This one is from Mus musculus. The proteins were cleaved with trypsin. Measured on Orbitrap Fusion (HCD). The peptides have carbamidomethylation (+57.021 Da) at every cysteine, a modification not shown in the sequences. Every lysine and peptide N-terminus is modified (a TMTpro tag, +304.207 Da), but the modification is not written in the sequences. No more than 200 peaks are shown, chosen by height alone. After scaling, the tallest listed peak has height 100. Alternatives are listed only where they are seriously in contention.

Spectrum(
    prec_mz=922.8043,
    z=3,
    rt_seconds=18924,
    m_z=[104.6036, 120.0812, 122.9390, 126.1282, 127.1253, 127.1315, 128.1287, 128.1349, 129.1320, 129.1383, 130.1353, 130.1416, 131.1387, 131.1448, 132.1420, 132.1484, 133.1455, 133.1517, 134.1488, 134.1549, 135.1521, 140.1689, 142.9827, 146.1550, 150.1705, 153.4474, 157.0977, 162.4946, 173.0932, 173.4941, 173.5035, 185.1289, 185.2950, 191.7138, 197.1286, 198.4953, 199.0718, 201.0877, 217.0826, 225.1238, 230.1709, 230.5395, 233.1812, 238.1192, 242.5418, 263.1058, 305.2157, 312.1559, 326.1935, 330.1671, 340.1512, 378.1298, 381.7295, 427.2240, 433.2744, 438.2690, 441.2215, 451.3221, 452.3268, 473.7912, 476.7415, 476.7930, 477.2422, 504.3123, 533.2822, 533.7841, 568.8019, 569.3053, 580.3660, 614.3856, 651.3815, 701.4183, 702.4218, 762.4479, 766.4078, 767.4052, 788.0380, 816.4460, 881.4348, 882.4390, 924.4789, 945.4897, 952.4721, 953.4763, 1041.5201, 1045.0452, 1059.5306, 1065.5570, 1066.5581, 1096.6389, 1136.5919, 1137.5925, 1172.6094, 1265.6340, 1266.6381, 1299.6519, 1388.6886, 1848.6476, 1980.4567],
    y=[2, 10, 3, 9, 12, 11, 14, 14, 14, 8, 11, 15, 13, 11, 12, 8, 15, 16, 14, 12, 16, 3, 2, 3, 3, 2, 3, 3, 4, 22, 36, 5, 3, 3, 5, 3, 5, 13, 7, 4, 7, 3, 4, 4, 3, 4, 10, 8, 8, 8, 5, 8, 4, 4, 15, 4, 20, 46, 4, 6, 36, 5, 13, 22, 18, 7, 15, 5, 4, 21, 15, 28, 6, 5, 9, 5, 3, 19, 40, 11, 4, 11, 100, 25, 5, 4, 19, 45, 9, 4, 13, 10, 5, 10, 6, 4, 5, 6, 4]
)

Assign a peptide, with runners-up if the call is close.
{"QAFDDAIAELDTLNEDSYK": 0.99}

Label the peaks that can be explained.
120.0812 immonium F, 126.1282 tag reporter, 127.1253 tag reporter, 127.1315 tag reporter, 128.1287 tag reporter, 128.1349 tag reporter, 129.1320 tag reporter, 129.1383 tag reporter, 130.1353 tag reporter, 130.1416 tag reporter, 131.1387 tag reporter, 131.1448 tag reporter, 132.1420 tag reporter, 132.1484 tag reporter, 133.1455 tag reporter, 133.1517 tag reporter, 134.1488 tag reporter, 134.1549 tag reporter, 135.1521 tag reporter, 173.0932 AE-CO internal, 185.1289 AI internal, 199.0718 DT-H2O internal, 201.0877 AE internal, 217.0826 DT internal, 263.1058 FD internal, 305.2157 tag ion, 312.1559 LDT-H2O internal, 330.1671 LDT internal, 378.1298 FDD internal, 433.2744 b1+, 451.3221 y1+, 452.3268 y1+ 13C, 504.3123 b2+, 614.3856 y2+, 651.3815 b3+, 701.4183 y3+, 702.4218 y3+ 13C, 766.4078 b4+, 767.4052 b4+ 13C, 816.4460 y4+, 881.4348 b5+, 882.4390 b5+ 13C, 924.4789 a6+, 945.4897 y5+, 952.4721 b6+, 953.4763 b6+ 13C, 1041.5201 y6-H2O+, 1059.5306 y6+, 1065.5570 b7+, 1066.5581 b7+ 13C, 1136.5919 b8+, 1137.5925 b8+ 13C, 1172.6094 y7+, 1265.6340 b9+, 1266.6381 b9+ 13C, 1388.6886 y9+